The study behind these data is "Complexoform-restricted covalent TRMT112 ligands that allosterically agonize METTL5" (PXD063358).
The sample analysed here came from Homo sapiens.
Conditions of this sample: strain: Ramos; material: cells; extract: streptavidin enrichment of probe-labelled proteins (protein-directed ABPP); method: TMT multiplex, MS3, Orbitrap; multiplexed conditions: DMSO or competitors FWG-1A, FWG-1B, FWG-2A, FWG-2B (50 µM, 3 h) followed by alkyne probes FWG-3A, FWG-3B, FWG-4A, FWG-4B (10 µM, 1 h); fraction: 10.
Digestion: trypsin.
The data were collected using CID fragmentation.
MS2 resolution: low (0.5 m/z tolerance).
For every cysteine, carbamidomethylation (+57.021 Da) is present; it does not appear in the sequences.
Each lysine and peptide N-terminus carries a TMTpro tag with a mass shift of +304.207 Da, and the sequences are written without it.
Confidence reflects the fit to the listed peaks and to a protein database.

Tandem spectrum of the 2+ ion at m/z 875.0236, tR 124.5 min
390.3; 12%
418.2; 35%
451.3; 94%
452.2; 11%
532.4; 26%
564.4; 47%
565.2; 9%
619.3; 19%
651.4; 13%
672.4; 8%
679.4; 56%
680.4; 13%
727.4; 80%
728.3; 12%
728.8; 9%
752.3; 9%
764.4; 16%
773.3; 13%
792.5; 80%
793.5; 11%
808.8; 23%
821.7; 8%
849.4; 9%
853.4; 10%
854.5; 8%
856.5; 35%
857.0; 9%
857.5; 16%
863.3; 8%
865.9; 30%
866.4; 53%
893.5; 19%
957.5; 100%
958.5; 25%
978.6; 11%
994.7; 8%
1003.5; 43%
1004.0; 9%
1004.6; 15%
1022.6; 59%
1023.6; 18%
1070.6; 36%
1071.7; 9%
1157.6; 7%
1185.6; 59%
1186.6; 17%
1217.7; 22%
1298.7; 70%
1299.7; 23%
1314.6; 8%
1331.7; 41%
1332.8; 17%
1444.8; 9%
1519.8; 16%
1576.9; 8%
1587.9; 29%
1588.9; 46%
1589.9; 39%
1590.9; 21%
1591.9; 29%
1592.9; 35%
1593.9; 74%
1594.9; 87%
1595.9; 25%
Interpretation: LNFITEYIK
Confidence: secure
PTMs: only the fixed ones; Chemical formula: C71[13C]14H135N13[15N]4O21; Theoretical neutral mass: 1748.0370 Da; Share of listed intensity explained: 60%; Bond coverage: 8 of 8; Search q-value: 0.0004; Protein's organism: Homo sapiens; Neutral mass: 1748.033 Da; Order not fixed by the main ion series: none
Assignments: 957.5 y5 | 451.3 y1 | 727.4 y3 | 792.5 b4 | 1298.7 b8 | 1022.6 b6 | 1185.6 b7 | 679.4 b3 | 564.4 y2 | 1331.7 y8 | 1070.6 y6 | 418.2 b1 | 856.5 y4 | 865.9 precursor-18^2+ | 532.4 b2 | 958.5 y5 isotope | 1299.7 b8 isotope | 1217.7 y7 | 893.5 b5 | 1023.6 b6 isotope | 1332.8 y8 isotope | 1186.6 b7 isotope | 680.4 b3 isotope | 651.4 a3 | 390.3 a1 | 728.3 y3 isotope | 793.5 b4 isotope | 452.2 y1 isotope | 1071.7 y6 isotope | 1314.6 y8-17 | 1157.6 a7